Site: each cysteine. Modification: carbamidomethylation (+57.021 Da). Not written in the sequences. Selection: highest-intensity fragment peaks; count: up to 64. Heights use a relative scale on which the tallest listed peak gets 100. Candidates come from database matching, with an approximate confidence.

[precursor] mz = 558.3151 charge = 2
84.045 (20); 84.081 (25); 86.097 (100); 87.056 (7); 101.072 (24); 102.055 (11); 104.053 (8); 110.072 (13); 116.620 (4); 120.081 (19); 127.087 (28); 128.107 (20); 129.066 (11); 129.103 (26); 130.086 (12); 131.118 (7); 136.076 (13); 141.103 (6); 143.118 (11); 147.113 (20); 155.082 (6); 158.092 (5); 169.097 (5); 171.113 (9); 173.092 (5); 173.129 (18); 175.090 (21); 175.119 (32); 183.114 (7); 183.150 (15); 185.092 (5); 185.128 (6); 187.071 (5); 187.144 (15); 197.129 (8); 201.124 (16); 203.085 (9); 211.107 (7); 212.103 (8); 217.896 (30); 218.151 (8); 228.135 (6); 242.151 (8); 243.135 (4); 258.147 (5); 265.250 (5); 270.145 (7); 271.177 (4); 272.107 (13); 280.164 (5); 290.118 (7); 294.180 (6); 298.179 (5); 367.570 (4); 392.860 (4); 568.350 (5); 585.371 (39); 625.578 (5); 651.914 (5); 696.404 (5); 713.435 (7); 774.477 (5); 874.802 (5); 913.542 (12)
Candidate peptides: {"AMSLQPSILR": "very strong, 99%"}
Chemical formula: C48H86N14O14S | Share of listed intensity explained: 39% | Bonds covered: 5 of 9 | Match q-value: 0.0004 | Species: Mus musculus | Residues whose order the peaks leave open: A1-M2, P6-L9
Explained peaks: {"175.119": "y1", "585.371": "y5", "713.435": "y6", "913.542": "y8", "203.085": "b2", "290.118": "b3", "158.092": "y1-NH3", "271.177": "y2-NH3", "568.350": "y5-NH3", "696.404": "y6-NH3", "272.107": "b3-H2O", "175.090": "a2", "84.045": "imm. Q-NH3", "86.097": "imm. L/I", "101.072": "imm. Q", "104.053": "imm. M"}

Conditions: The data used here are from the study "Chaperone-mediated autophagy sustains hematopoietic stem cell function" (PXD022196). Organism(s): Mus musculus. Sorted LSK cells (500,000) were lysed in RIPA buffer and separated by SDS-PAGE (GeLC-MS). Gel bands were reduced, alkylated and trypsin digested, then analysed by nano-UHPLC-MS/MS on a Q Exactive HF in positive ion mode. Sample details: material: LSK cells (Lin- Sca-1+ c-Kit+ hematopoietic stem and progenitor cells); method: GeLC-MS/MS, Q Exactive HF, positive ion mode; fraction: gel band 04. Digestion of the proteins employed trypsin.